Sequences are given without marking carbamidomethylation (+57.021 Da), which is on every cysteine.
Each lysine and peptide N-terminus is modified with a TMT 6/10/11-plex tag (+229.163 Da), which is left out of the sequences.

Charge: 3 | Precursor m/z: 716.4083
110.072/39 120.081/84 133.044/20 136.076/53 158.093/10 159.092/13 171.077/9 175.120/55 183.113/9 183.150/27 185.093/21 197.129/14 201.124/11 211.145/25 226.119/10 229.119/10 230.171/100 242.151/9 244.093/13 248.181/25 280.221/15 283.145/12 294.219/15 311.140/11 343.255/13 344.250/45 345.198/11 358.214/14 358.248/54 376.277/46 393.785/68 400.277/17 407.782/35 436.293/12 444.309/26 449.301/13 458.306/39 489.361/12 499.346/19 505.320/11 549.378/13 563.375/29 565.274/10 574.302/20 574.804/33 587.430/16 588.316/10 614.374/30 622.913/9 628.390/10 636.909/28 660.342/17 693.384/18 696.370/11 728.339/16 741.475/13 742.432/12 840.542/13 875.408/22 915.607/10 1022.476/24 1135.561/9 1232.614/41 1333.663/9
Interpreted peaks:
175.12 y1
565.27 y4
728.34 y5
875.41 y6
1022.48 y7
1135.56 y8
1232.61 y9
1333.66 y10
587.43 b1
294.22 b1^2+
358.25 b2^2+
407.78 b3^2+
915.61 b4
458.31 b4^2+
563.38 b6^2+
636.91 b7^2+
158.09 y1-17
449.30 b4-18^2+
183.11 internal-VT-18
183.15 internal-PL-28
201.12 internal-VT
211.15 internal-PL
244.09 internal-QN[+0.9840]
283.15 internal-FY-28
311.14 internal-FY
358.21 internal-PLF
120.08 immonium F
136.08 immonium Y
230.17 cleaved tag
Rank 1: KQVTPLFFYFQN[+0.9840]R
ID confidence: fairly confident
Not ruled out: KQVTPLFFYFQ[+0.9840]NR - doubtful
The site of the modification is ambiguous.
Chemical formula: C98[13C]8H157N21[15N]2O24
Monoisotopic mass: 2146.1981 Da
Matched intensity: 54%
Bonds covered: 10 of 12
Measured neutral mass: 2146.203 Da

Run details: Species sampled: Mus musculus. Recorded for this sample: strain: C57BL/6J; material: pancreatic islets.